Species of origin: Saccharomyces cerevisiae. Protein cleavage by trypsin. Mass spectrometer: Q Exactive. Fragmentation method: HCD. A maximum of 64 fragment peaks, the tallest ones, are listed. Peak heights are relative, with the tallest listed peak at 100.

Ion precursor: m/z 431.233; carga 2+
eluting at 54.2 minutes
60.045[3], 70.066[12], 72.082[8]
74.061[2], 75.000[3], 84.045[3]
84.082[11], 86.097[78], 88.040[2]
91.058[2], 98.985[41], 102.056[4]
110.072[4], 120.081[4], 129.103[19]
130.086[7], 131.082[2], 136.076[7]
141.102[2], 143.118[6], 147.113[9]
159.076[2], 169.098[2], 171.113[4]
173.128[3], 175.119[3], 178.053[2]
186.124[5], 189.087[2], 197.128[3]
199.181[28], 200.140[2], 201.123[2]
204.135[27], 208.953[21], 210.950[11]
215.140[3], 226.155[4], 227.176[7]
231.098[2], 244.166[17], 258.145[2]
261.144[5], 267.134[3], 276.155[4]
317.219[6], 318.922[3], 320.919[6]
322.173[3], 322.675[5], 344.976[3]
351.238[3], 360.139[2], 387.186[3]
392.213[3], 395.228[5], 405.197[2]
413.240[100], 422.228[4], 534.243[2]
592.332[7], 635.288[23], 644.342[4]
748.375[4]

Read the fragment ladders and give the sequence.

For the precursor at m/z 431.233 in charge state 2+, the neutral mass is 860.451 Da.

For the y series, read from the C-terminus and start from water plus a proton (19.018):
y1 147.113: +128.095 = K
y2 276.155: +129.042 = E
y3 405.197: +129.042 = E
y4 534.243: +129.046 = E
y5 635.288: +101.045 = T
y6 748.375: +113.087 = L/I
End of the y ladder to MH+: 113.08 = L/I

Peptide matched to the spectrum: LLTEEEK, computed mass 860.449 Da. The steps do not tell L from I, so the letters chosen there are not shown by the ladders.

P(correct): 0.99
Peak annotations: imm(T) 74.061, imm(E-18) 84.045, imm(K-17) 84.082, imm(L/I) 86.097, imm(E) 102.056, y1-18 129.103, y1-17 130.086, y1 147.113, a2 199.181, b2 227.176, y2-18 258.145, y2 276.155, internal TEE 360.139, y3-18 387.186, y3 405.197, precursor-18^2+ 422.228, y4 534.243, y5 635.288, y6 748.375